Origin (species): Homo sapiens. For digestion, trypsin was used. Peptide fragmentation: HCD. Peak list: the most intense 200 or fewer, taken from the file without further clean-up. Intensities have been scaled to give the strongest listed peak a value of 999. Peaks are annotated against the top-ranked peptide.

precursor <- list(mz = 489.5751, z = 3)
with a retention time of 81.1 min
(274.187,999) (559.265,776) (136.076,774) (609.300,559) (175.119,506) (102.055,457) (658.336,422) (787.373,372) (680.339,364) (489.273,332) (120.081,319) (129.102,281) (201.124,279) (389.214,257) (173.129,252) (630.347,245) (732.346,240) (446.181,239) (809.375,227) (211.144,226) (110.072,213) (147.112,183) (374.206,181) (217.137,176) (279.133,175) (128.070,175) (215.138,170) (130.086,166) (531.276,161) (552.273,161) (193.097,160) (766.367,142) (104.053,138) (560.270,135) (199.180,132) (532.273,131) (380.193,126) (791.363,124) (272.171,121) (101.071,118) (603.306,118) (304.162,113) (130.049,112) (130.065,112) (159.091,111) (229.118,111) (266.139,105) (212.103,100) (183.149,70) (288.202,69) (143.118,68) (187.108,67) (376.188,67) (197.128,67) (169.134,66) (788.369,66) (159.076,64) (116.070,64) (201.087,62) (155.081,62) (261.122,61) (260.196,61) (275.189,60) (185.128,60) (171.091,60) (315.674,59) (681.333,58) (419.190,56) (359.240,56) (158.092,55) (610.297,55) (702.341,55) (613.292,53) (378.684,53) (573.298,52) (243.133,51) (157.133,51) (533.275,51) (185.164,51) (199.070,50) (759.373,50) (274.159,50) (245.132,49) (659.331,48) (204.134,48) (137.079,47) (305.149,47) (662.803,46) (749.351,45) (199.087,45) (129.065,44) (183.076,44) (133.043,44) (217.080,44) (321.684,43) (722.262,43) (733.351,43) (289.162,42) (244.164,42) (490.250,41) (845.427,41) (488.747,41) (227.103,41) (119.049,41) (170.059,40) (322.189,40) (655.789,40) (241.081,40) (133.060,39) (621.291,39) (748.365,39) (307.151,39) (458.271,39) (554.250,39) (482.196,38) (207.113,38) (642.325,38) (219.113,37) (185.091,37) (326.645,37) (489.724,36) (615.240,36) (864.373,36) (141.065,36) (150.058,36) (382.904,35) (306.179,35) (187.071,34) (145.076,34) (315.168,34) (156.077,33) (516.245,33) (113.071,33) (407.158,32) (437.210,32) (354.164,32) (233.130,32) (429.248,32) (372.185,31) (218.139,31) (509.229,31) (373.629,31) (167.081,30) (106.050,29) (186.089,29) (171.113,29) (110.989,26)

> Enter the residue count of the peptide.
It contains 12 residues.

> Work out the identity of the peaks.
175.119 -> y1 +R, 274.187 -> y2 +V, 389.214 -> y3 +D, 552.273 -> y4 +Y, 609.300 -> y5 +G, 305.149 -> y5++, 680.339 -> y6 +A, 809.375 -> y7 +E, 159.076 -> b2++ +C(cam)R, 446.181 -> b3 +E, 559.265 -> b4 +L, 658.336 -> b5 +V, 787.373 -> b6 +E, 158.092 -> y1-NH3, 372.185 -> y3-NH3, 791.363 -> y7-H2O, 133.043 -> a1, 101.071 -> int(AG-CO), 129.065 -> int(AG), 183.076 -> int(EA-H2O), 201.087 -> int(EA), 201.124 -> int(VE-CO), 215.138 -> int(EL-CO), 229.118 -> int(VE), 243.133 -> int(EL), 407.158 -> int(AGYD), 102.055 -> immonium E, 136.076 -> immonium Y, 137.079 -> immonium Y isotope, 275.189 -> y2 isotope, 560.270 -> b4 isotope, 788.369 -> b6 isotope

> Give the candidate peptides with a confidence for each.
C(cam)RELVEAGYDVR (99%)

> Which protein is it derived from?
Palmitoyltransferase ZDHHC17 (ZDHHC17, Q8IUH5), residues 73 to 84.